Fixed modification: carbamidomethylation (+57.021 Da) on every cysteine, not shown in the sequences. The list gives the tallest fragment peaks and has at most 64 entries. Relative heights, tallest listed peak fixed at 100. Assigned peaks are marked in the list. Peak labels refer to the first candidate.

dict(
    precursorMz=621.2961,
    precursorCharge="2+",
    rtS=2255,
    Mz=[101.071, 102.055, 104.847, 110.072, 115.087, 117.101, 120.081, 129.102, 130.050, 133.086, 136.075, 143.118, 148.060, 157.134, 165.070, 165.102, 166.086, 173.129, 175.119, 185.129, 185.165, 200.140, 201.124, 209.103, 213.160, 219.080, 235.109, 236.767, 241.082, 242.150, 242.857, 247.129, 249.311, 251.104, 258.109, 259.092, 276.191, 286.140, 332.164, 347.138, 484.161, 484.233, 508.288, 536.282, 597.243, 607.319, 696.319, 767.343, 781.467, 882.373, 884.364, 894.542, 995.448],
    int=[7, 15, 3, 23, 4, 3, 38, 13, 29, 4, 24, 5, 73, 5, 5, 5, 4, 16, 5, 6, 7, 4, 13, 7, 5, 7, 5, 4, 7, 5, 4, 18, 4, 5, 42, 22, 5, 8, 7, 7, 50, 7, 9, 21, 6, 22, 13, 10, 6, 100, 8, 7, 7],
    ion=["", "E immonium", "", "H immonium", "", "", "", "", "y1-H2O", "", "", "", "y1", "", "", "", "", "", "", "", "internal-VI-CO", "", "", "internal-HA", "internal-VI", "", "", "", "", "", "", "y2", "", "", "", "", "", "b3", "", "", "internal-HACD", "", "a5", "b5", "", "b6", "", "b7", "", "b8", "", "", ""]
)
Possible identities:
1. ADVIHACDIVE	99%
Modifications: only the fixed ones | Chemical formula: C52H84N14O19S | Explained intensity: 54% | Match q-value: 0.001 | Source protein: Phenylalanine--tRNA ligase beta subunit (Farsb, Q9WUA2) | Neutral mass: 1240.578 Da | Specificity: one end was not made by the enzyme

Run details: Species sampled: Mus musculus. Cleaved with trypsin. The experiment used Q Exactive HF as its mass spectrometer.